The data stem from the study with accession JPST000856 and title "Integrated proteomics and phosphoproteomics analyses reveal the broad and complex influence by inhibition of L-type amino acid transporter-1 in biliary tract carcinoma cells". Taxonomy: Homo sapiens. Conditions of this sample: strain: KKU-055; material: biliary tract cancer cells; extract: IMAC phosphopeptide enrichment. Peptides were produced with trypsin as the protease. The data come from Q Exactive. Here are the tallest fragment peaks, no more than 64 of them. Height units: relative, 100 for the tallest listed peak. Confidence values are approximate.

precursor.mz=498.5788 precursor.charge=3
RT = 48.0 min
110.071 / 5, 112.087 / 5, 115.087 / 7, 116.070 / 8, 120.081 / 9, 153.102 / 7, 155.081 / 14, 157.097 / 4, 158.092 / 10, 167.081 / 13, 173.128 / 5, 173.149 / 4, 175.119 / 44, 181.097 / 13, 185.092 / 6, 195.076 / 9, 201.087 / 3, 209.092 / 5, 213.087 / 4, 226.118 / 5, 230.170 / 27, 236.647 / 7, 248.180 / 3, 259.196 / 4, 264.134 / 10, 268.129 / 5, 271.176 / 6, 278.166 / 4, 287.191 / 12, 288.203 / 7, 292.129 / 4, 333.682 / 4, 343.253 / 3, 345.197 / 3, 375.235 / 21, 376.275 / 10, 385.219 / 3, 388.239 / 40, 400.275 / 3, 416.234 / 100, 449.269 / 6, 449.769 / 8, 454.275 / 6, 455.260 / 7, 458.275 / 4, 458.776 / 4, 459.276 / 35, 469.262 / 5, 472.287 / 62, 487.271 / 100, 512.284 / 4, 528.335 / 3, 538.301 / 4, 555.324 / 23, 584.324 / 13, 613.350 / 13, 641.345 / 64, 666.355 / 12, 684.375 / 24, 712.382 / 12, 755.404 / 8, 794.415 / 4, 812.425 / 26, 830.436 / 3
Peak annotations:
| m/z | ion |
|---|---|
| 175.119 | y1 |
| 288.203 | y2 |
| 375.235 | y3 |
| 472.287 | y4 |
| 236.647 | y4(2+) |
| 287.191 | b1 |
| 416.234 | b2 |
| 487.271 | b3 |
| 584.324 | b4 |
| 641.345 | b5 |
| 712.382 | b6 |
| 158.092 | y1-NH3 |
| 271.176 | y2-NH3 |
| 454.275 | y4-H2O |
| 455.260 | y4-NH3 |
| 555.324 | y5-H3PO4 |
| 278.166 | y5-H3PO4(2+) |
| 755.404 | y7-H3PO4 |
| 812.425 | y8-H3PO4 |
| 469.262 | b3-H2O |
| 259.196 | a1 |
| 388.239 | a2 |
| 459.276 | a3 |
| 613.350 | a5 |
| 155.081 | internal PG |
| 157.097 | internal PS-CO |
| 167.081 | internal PS-H2O |
| 185.092 | internal PS |
| 201.087 | internal EA |
| 226.118 | internal APG |
| 112.087 | immonium R-NH3 |
| 230.170 | intact tag |
Matches:
  (+229.16)-GEAPGAET(+79.97)PSLR	firm, 99%
Chemical formula: C57[13C]4H102N16[15N]O24P; Error: +1.3 ppm; Explained intensity: 78%; Taxon: Homo sapiens; Measured neutral mass: 1492.715 Da; Order taken from the database: E7-T8